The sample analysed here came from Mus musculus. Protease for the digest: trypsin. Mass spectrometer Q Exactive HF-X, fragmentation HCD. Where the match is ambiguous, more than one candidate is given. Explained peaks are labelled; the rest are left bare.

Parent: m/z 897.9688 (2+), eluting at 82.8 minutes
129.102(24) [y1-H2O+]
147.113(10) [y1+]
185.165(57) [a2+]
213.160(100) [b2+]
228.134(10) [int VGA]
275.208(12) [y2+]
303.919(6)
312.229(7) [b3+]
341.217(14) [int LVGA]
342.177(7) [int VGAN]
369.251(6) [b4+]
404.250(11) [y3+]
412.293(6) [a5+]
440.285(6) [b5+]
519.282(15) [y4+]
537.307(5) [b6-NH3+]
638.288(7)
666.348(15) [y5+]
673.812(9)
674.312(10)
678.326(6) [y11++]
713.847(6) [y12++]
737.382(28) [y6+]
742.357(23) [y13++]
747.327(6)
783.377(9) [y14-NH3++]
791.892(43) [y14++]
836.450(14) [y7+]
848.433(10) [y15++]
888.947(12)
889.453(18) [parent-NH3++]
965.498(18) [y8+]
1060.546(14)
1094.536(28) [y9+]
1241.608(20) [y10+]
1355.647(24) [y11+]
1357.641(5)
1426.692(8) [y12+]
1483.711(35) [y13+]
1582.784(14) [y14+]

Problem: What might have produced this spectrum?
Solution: VLVGANFEEVAFDEKK
Confidence in the match: very strong, 99%

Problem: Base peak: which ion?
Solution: m/z 213.160 is due to b2+, that is, the first 2 residues (VL), charge 1+.

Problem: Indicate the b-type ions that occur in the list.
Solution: b2, b3, b4 and b5.